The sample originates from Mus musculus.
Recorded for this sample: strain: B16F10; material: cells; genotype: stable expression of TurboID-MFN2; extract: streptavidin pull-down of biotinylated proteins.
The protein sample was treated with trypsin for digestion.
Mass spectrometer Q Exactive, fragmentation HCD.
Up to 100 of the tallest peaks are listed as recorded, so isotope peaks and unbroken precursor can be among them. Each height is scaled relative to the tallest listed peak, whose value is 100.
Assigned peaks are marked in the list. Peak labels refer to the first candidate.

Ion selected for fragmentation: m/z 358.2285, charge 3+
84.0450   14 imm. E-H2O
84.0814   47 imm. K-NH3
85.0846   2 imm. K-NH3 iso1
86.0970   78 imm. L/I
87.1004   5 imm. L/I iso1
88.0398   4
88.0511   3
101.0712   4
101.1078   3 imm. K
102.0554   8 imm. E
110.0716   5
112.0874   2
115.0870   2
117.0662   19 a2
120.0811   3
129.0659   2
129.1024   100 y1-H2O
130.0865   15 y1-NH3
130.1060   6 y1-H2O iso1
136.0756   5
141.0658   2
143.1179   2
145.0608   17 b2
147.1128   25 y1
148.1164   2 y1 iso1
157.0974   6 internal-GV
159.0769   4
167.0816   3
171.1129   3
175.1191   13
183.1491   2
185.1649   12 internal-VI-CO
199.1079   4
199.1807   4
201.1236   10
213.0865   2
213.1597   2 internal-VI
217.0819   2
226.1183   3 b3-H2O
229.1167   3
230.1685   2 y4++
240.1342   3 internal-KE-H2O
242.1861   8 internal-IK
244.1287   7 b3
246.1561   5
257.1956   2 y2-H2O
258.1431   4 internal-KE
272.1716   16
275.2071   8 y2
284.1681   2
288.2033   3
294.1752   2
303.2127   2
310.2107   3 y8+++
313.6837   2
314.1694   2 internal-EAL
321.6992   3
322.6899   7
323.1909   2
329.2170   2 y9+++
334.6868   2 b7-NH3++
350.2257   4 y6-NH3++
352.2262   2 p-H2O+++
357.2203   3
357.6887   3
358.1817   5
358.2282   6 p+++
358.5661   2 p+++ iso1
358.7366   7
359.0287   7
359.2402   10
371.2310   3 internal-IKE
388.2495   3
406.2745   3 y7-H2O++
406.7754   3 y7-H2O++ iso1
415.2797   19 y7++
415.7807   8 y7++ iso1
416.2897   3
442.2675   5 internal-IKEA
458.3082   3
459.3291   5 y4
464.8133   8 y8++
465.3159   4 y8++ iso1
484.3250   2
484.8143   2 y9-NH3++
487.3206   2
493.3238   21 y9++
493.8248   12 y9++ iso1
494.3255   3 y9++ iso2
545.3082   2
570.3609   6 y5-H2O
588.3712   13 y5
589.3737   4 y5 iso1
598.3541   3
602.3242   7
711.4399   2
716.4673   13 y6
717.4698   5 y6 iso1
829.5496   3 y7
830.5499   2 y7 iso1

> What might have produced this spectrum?
  SGVIKEALKK [firm, 99%]